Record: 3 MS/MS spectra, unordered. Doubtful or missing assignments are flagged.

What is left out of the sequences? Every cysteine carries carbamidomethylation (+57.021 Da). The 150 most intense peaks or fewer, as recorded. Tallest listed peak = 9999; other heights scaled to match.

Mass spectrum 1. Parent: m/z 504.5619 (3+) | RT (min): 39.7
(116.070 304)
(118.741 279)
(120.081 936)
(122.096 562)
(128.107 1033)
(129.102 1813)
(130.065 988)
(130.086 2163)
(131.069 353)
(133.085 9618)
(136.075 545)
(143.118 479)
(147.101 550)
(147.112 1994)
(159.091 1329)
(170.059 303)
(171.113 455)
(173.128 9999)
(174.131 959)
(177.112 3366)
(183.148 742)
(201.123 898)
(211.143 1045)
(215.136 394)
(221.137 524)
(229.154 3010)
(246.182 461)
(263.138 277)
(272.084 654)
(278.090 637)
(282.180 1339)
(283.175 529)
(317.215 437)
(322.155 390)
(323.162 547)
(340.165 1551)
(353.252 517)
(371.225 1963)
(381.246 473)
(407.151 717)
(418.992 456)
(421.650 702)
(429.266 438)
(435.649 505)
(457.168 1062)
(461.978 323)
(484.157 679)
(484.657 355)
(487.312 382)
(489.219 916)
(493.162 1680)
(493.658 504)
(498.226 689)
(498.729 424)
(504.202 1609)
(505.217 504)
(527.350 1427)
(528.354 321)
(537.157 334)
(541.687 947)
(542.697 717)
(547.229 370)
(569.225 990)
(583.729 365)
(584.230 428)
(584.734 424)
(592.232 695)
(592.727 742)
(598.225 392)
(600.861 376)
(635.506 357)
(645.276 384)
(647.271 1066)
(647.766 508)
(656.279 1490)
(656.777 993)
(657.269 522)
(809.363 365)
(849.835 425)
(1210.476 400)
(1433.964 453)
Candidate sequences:
1. SISNDWEDPLAVK, carrying a calcium ion in place of two protons (+37.947 Da) at an undetermined site 90%
Fragment ions: 129.10 y1-H2O, 130.09 y1-NH3, 147.11 y1, 159.09 W immonium, 173.13 a2, 174.13 a2 isotope, 201.12 b2, 229.15 y2-NH3, 246.18 y2, 282.18 int. PLA, 317.22 y3, 381.25 int. PLAV, 489.22 y8-H2O²⁺, 498.23 y8²⁺, 498.73 y8²⁺ isotope, 527.35 y5, 528.35 y5 isotope, 547.23 y9-NH3²⁺, 647.27 y11-H2O²⁺, 656.28 y11²⁺, 656.78 y11²⁺ isotope, 809.36 y7

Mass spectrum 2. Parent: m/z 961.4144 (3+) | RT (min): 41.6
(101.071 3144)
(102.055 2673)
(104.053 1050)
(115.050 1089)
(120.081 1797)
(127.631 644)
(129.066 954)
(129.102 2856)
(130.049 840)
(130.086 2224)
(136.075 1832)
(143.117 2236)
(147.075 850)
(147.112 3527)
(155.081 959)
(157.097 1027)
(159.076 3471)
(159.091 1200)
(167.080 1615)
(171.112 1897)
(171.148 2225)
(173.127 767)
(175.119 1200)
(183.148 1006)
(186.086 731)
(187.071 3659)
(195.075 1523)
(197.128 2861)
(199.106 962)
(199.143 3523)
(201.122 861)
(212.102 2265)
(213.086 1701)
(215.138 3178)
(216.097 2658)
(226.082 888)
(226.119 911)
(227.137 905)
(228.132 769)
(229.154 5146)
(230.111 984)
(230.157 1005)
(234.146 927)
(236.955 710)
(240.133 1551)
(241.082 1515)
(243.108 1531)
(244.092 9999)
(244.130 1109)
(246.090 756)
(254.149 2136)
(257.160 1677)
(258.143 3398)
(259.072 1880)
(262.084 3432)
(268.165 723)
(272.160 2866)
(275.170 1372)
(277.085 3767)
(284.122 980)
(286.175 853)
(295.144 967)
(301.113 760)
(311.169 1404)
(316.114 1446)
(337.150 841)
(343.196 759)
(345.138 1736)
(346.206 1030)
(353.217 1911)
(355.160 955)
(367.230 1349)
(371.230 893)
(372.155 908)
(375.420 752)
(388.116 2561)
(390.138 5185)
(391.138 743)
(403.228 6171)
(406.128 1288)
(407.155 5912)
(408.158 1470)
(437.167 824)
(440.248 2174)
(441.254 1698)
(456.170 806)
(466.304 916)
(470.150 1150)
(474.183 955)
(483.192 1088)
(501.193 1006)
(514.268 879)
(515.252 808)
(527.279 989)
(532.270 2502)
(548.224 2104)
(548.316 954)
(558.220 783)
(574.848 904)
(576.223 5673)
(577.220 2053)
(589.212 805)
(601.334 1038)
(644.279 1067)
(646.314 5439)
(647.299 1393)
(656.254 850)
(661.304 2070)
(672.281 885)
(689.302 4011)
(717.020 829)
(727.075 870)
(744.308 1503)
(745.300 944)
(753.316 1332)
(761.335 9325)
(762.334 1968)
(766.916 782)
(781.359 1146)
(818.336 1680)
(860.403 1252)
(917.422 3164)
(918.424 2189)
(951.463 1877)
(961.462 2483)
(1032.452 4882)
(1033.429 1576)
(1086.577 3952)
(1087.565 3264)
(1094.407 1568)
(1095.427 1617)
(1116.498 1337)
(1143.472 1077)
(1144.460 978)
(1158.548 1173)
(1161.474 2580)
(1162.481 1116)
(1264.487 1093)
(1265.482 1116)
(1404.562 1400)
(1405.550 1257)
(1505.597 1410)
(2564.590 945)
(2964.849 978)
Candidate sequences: unknown

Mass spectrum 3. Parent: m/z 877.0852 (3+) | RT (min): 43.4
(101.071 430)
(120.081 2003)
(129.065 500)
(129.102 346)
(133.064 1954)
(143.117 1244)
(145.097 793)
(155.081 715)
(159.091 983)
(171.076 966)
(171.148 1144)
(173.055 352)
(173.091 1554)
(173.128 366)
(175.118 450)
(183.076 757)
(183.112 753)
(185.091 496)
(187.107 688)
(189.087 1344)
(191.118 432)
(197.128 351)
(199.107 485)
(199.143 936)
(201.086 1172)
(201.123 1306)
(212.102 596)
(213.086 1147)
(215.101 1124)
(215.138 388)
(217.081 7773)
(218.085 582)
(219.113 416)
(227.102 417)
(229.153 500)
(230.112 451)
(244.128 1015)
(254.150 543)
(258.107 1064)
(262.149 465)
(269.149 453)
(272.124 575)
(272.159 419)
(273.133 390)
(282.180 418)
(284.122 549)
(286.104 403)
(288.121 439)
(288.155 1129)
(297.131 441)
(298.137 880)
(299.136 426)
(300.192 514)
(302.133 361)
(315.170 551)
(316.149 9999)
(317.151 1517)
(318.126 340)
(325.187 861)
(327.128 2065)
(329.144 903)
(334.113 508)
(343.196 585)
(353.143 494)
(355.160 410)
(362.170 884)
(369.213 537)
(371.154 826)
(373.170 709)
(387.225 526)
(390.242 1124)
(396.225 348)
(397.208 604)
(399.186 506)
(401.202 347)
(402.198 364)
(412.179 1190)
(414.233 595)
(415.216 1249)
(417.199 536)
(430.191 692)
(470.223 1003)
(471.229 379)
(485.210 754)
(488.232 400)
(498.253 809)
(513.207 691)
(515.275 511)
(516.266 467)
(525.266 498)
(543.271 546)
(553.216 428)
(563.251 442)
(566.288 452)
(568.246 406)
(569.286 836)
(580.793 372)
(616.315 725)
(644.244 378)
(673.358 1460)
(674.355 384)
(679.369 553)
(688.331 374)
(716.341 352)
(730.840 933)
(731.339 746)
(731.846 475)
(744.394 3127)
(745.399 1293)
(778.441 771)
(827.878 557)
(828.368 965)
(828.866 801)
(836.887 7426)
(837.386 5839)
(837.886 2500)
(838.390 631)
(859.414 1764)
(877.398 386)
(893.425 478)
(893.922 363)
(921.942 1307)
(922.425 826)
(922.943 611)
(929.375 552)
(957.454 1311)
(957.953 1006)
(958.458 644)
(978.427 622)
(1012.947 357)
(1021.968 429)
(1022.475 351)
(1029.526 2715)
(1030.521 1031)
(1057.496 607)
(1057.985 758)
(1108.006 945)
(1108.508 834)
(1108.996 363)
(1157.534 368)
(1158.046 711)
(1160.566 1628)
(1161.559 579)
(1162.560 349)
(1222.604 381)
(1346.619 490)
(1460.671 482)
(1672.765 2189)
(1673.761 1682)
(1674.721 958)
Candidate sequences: unidentified

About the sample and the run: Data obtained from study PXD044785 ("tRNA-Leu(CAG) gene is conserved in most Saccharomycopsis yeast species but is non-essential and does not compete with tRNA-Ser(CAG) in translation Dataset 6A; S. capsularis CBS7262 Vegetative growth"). Species: Saccharomycopsis capsularis. Experimental condition: strain: CBS7262; material: cells; time: vegetative growth, 3 days; medium: YPD agar. The protease used was trypsin. Acquisition: HCD on Q Exactive.